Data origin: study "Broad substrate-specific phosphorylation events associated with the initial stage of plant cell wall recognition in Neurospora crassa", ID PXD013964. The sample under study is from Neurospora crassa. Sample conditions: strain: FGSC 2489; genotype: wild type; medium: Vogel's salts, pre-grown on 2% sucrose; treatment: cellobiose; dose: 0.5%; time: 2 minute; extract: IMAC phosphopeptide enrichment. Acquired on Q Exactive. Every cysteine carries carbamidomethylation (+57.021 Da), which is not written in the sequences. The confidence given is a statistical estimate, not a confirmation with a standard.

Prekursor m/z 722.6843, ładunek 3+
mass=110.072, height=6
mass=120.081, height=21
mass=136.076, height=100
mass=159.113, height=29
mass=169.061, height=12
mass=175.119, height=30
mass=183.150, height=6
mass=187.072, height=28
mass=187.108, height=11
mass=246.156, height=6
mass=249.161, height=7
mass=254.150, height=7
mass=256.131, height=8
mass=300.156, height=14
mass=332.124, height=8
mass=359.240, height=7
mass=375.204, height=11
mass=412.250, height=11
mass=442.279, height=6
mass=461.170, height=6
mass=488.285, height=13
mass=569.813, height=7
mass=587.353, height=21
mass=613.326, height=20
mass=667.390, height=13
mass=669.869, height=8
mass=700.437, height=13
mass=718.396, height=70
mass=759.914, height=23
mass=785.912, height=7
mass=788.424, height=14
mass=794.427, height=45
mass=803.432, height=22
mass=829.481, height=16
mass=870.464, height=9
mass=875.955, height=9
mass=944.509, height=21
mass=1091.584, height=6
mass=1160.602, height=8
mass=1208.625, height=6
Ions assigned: {"Y immonium": 136.076, "b2-18": 169.061, "y1": 175.119, "b2": 187.072, "b3": 300.156, "y7^2+": 412.250, "y4": 442.279, "y9^2+": 569.813, "y10^2+": 613.326, "y6": 667.390, "y11^2+": 669.869, "y12^2+": 718.396, "y13-98^2+": 759.914, "y14-98^2+": 803.432, "y10-17": 1208.625}
Top candidate: EGLYST[+79.9663]PLSWERPQPGLR
Probability correct: 95%
Molecular formula: C94H145N26O31P
Bonds covered: 10 of 17
Residues the ladder does not order: E1-G2, Y4-T6, W10-E11, P13-Q14, P15-L17